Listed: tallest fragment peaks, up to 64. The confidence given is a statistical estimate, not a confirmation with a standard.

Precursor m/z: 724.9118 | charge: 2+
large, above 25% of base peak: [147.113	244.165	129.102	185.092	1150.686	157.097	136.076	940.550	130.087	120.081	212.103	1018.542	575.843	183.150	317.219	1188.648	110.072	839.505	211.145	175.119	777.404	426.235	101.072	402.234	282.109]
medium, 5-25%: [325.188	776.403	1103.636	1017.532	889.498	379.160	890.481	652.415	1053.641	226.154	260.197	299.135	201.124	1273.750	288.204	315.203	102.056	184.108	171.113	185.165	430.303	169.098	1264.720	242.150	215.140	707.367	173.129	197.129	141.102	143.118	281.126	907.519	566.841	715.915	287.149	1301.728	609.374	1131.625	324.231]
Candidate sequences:
- SPNPLTNPLLSAPK | firm
Formula: C65H109N17O20
Monoisotopic mass: 1447.8035 Da
Error: +3.8 ppm
Bonds covered: 9 of 13
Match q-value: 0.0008
Organism: Caenorhabditis elegans
Assigned peaks: 147.113 (y1), 244.165 (y2), 129.102 (y1-H2O), 185.092 (b2), 1150.686 (y11), 157.097 (a2), 940.550 (y9), 130.087 (y1-NH3), 212.103 (internal PN), 575.843 (y11 2+), 183.150 (internal PL-CO), 839.505 (y8), 211.145 (internal PL), 426.235 (internal NPLT), 402.234 (y4), 282.109 (b3-NH3), 325.188 (internal NPL), 379.160 (b4-NH3), 1053.641 (y10), 226.154 (y2-H2O), 299.135 (b3), 201.124 (internal LS), 315.203 (y3), 184.108 (internal PN-CO), 169.098 (internal AP), 1264.720 (y12), 215.140 (internal LT), 173.129 (internal LS-CO), 197.129 (internal LT-H2O), 141.102 (internal AP-CO), 281.126 (b3-H2O), 566.841 (y11-H2O 2+), 324.231 (internal PLL)

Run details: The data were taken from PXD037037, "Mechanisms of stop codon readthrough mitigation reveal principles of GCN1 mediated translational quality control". Species in the dataset: Caenorhabditis elegans and Homo sapiens. The peptides come from proteins digested with trypsin. Fragmentation: HCD; instrument: Q Exactive HF.